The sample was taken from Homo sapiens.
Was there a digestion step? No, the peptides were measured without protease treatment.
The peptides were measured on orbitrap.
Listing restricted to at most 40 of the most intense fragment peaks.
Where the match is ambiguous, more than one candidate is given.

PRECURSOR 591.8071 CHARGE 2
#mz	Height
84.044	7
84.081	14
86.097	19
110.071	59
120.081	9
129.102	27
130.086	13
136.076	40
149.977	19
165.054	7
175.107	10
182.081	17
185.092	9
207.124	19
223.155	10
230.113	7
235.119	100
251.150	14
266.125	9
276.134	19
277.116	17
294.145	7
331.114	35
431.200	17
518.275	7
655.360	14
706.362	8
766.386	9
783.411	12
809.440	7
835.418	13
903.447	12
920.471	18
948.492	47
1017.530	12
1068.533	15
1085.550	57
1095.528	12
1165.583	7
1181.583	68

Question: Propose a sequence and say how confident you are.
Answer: PHLEKFHQF
Probability correct: 0.99
Close rivals: none in contention

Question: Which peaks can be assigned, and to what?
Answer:
235.119,b2
110.071,imm. H
1085.550,y8
948.492,y7
86.097,imm. L/I
276.134,y2-H2O
207.124,a2
277.116,y2-NH3
431.200,y3
1068.533,y8-NH3
251.150,internal HL
84.081,imm. K-NH3
835.418,y6
1017.530,b8
223.155,internal HL-CO
266.125,internal HQ
120.081,imm. F
706.362,y5
294.145,y2
84.044,imm. E-H2O